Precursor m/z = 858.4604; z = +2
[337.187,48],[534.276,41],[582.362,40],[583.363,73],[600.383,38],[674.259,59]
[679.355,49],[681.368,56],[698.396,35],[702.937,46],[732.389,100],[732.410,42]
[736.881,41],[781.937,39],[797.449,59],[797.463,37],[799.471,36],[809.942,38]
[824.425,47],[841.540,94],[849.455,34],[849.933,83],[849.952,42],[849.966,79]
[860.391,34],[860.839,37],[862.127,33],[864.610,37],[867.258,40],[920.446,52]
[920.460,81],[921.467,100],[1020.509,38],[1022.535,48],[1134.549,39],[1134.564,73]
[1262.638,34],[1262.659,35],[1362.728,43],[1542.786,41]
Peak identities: 920.460 -> y(7), 1134.549 -> y(9), 1262.659 -> y(10), 681.368 -> y(11)^2, 809.942 -> y(14)^2, 582.362 -> b(6), 337.187 -> b(4)-H2O, 849.455 -> precursor-H2O^2, 849.952 -> precursor-NH3^2
Potential peptides: {"PGVTVKDVNQQEFVR": "90%"}
Bond coverage: 5 of 14; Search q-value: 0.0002; Protein match: Small ribosomal subunit protein eS19 (Rps19, Q9CZX8); Protein positions: 2-16; Residues whose order the peaks leave open: G2-T4, D7-V8, N9-R15

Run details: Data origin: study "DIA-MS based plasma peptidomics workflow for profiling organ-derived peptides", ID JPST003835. This sample is of Mus musculus origin. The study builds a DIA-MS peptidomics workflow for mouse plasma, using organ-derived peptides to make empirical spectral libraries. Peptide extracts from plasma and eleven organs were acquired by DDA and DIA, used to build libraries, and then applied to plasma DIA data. The sample: material: liver; extract: endogenous peptide extract. No digest: the peptides were measured without adding a protease. Instrument = timsTOF HT.